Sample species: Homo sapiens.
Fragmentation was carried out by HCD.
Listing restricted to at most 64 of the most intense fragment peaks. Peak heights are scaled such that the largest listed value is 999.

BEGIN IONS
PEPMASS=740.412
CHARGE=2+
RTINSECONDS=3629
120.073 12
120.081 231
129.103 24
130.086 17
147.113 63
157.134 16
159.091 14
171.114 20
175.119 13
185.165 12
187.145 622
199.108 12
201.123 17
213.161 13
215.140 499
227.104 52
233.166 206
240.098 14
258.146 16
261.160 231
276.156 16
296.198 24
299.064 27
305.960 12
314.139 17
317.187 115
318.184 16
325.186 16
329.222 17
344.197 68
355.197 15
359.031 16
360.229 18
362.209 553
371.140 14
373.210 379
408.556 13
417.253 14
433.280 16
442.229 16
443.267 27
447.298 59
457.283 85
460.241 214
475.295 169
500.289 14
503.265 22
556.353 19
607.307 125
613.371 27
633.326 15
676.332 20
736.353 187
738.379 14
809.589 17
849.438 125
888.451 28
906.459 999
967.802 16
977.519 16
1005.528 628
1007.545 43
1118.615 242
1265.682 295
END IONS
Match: TLFLVGLEFSPEK 99%
Share of listed intensity explained: 92%
Cleavages seen: 11 of 12
Protein's organism: Homo sapiens
Precursor neutral mass: 1478.809 Da
Order not fixed by the main ion series: T1-L2
Identified fragments:
147.11,y1
276.16,y2
373.21,y3
460.24,y4
607.31,y5
736.35,y6
849.44,y7
906.46,y8
1005.53,y9
503.27,y9^2
1118.62,y10
1265.68,y11
215.14,b2
362.21,b3
475.30,b4
129.10,y1-18
130.09,y1-17
258.15,y2-18
355.20,y3-18
442.23,y4-18
888.45,y8-18
344.20,b3-18
457.28,b4-18
556.35,b5-18
613.37,b6-18
187.15,a2
447.30,a4
171.11,internal GL
185.17,internal LV-28
199.11,internal PE-28
213.16,internal LV
227.10,internal PE
233.17,internal LF-28
261.16,internal LF
360.23,internal FLV
417.25,internal FLVG
120.08,F immonium